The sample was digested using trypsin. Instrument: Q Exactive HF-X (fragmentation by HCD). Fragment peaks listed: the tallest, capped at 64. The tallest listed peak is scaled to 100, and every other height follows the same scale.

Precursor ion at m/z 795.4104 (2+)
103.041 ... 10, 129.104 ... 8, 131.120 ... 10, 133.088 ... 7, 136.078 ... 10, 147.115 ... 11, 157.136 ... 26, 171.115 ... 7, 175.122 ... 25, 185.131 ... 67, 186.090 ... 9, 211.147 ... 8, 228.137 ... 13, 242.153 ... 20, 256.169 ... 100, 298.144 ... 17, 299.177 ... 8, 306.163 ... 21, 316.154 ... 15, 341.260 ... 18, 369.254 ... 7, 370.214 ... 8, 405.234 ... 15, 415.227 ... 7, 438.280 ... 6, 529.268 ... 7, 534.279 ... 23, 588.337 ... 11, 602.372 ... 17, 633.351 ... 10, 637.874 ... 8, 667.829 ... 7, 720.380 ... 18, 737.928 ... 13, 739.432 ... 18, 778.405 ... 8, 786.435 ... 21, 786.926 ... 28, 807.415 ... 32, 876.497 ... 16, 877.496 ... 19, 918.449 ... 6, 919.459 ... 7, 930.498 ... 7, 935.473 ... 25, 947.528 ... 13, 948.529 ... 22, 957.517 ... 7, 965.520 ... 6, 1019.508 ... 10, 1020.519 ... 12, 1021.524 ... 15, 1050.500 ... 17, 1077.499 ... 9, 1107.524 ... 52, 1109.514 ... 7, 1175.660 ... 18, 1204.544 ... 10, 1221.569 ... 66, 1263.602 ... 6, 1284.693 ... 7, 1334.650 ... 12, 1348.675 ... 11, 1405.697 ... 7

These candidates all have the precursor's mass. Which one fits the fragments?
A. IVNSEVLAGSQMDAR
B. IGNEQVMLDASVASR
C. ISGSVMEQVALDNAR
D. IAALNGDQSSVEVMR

D fits best.

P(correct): 0.99
Assigned peaks: 256.17 = b3, 185.13 = b2, 1221.57 = y11, 1107.52 = y10, 807.42 = y7, 157.14 = a2, 935.47 = y8, 175.12 = y1, 534.28 = y4, 306.16 = y2, 720.38 = y6, 341.26 = a4, 1050.50 = y9, 298.14 = int SVE-18, 405.23 = y3, 316.15 = int SVE, 228.14 = int LN, 1334.65 = y12, 1204.54 = y11-17, 633.35 = y5, 299.18 = int ALN, 370.21 = int AALN, 369.25 = b4, 415.23 = int SVEV, 667.83 = y12^2, 1405.70 = y13, 919.46 = y8-17+i, 918.45 = y8-17